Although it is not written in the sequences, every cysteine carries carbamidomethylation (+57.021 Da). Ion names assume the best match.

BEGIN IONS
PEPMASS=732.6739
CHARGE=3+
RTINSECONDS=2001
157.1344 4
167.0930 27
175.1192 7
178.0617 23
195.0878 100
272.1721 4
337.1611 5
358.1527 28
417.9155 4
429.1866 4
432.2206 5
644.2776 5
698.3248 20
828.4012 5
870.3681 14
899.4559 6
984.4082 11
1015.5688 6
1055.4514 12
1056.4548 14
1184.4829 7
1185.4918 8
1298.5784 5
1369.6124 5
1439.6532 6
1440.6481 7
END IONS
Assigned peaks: a2 = 167.0930, y1 = 175.1192, b2 = 195.0878, b3 = 358.1527, b4 = 429.1866, y4 = 432.2206, b6 = 644.2776, y6 = 698.3248, b8 = 828.4012, y8 = 870.3681, y9 = 984.4082, y10 = 1055.4514, y10+i = 1056.4548, y11 = 1184.4829, y11+i = 1185.4918, y14 = 1439.6532, y14+i = 1440.6481
Putative peptide: GHYANTIAALEANGDHEGAER
Match confidence: firm, 99%
Mods: none; Monoisotopic mass: 2194.9992 Da; Error: +0.3 ppm; Cleavages seen: 13 of 20; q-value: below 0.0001; Measured neutral mass: 2195.000 Da; Stretches of unproven order: G1-H2, N5-T6, A9-L10, G14-D15, H16-E17, G18-E20

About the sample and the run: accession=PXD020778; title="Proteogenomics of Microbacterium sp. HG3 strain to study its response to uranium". In terms of species, the sample is from Microbacterium sp. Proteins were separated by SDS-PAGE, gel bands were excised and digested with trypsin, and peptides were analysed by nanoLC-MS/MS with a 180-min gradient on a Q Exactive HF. Conditions of this sample: strain: HG3. Proteins were proteolysed with trypsin. The measurements were made on Q Exactive HF.